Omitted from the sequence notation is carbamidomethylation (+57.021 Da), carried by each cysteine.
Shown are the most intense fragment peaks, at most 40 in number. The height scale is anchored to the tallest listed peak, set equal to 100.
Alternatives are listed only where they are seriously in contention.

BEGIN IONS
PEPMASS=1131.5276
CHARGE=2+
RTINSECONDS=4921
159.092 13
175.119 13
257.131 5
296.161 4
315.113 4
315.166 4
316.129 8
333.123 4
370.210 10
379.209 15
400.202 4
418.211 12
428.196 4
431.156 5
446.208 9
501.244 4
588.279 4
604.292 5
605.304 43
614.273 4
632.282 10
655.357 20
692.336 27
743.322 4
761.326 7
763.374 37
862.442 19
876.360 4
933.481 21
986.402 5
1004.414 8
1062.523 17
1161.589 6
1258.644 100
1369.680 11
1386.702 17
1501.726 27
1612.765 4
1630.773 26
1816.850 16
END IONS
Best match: GMSGLWEDQPVEAVASPEGFR
ID confidence: near certain, 99%
Calculated mass: 2261.0423 Da
Mass error: -0.7 ppm
Bonds covered: 15 of 20
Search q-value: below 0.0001
Order taken from the database: G1-G4, P17-E18, G19-F20
Assigned peaks: immonium W (159.092), y1 (175.119), b4-H2O (315.113), WE internal (316.129), b4 (333.123), y3 (379.209), a5 (418.211), b5-H2O (428.196), WED internal (431.156), b5 (446.208), y5-NH3 (588.279), a6 (604.292), y5 (605.304), b6-H2O (614.273), b6 (632.282), y6 (692.336), b7-H2O (743.322), b7 (761.326), y7 (763.374), y8 (862.442), b8 (876.360), y9 (933.481), b9-H2O (986.402), b9 (1004.414), y10 (1062.523), y11 (1161.589), y12 (1258.644), y13-NH3 (1369.680), y13 (1386.702), y14 (1501.726), y15-H2O (1612.765), y15 (1630.773), y16 (1816.850)

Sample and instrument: organism=Myxococcus xanthus DK 1622. Sample conditions: strain: DK1622 derivative. Digestion of the proteins employed trypsin. Mass spectrometer used: Q Exactive.